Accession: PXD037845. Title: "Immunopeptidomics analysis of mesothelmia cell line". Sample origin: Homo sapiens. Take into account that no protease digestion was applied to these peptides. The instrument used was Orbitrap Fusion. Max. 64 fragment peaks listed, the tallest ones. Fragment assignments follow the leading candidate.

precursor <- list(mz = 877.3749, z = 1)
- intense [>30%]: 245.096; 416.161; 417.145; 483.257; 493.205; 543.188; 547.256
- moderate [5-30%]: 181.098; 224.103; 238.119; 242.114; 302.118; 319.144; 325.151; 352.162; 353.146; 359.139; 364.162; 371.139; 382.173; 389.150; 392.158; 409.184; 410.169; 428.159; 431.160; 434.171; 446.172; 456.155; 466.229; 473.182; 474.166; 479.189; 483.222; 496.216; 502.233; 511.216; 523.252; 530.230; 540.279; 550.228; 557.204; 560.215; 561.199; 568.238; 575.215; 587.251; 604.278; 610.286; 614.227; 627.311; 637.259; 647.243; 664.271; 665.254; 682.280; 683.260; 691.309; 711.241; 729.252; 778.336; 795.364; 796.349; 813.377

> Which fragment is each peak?
547.256 (y5), 483.257 (y5-CH4SO), 604.278 (y6), 511.216 (b6-CH4SO), 540.279 (y6-CH4SO), 568.238 (b7-CH4SO), 682.280 (b8-CH4SO), 691.309 (y7), 627.311 (y7-CH4SO), 557.204 (b6-H2O), 530.230 (y5-NH3), 729.252 (b8-NH3), 813.377 (precursor-CH4SO), 410.169 (b5-H2O), 575.215 (b6), 614.227 (b7-H2O), 587.251 (y6-NH3)

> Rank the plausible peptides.
GESGPM[Oxidation]GNI
Conf.: probable, 95%
Competing matches: none

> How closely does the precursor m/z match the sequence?
Taking 877.3720 as the calculated m/z, the error equals +3.3 ppm.